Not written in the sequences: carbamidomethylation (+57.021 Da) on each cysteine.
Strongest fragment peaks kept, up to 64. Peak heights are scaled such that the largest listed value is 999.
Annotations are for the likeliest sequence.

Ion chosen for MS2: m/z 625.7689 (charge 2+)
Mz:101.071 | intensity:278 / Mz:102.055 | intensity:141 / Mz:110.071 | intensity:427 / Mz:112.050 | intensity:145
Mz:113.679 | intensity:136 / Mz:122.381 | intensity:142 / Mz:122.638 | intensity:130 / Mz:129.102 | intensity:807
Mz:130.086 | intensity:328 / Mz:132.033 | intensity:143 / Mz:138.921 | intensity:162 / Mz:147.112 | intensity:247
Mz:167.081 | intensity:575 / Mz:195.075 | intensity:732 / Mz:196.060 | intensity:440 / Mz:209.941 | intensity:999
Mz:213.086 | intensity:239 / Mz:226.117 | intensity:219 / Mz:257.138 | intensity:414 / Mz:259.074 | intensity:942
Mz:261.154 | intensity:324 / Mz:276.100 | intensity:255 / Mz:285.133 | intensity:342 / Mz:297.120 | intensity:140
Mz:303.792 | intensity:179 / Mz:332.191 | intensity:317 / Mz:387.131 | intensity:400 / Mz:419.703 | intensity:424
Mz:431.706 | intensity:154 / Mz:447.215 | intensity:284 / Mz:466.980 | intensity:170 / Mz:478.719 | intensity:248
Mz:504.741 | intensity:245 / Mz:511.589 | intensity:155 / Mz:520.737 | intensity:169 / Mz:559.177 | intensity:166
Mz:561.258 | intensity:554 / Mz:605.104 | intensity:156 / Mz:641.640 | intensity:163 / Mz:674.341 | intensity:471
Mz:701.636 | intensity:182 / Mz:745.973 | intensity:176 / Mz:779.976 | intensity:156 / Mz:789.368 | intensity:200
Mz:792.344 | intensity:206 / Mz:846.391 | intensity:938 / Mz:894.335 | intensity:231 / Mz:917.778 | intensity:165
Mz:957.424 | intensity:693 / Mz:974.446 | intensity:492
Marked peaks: 259.074 [b2-H2O], 846.391 [y8], 129.102 [y1-H2O], 957.424 [y9-NH3], 561.258 [y5], 974.446 [y9], 674.341 [y6], 387.131 [b3-H2O], 130.086 [y1-NH3], 261.154 [y2], 332.191 [y3], 447.215 [y4], 101.071 [imm(Q)], 276.100 [internal M[Oxidation]Q], 478.719 [y9-H2O^2], 147.112 [y1], 213.086 [b2-CH4SO], 789.368 [y7], 559.177 [b5-H2O], 102.055 [a1]
Match: EM[Oxidation]QGDLNDANK (very strong)
Molecular formula: C48H79N15O22S | Cleavages seen: 9 of 10 | Source protein: Major antigen-like (LOC116302485, A0A6P8ILG1) | Precursor neutral mass: 1249.523 Da

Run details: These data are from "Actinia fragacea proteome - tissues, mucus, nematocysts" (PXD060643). In terms of species, the sample is from Actinia fragacea. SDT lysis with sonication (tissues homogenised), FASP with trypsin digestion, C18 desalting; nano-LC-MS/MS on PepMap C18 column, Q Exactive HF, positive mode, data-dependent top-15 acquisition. Experimental condition: extract: SDT buffer protein extract, trypsin digest. The digestion used trypsin. The peptides were measured on Q Exactive HF.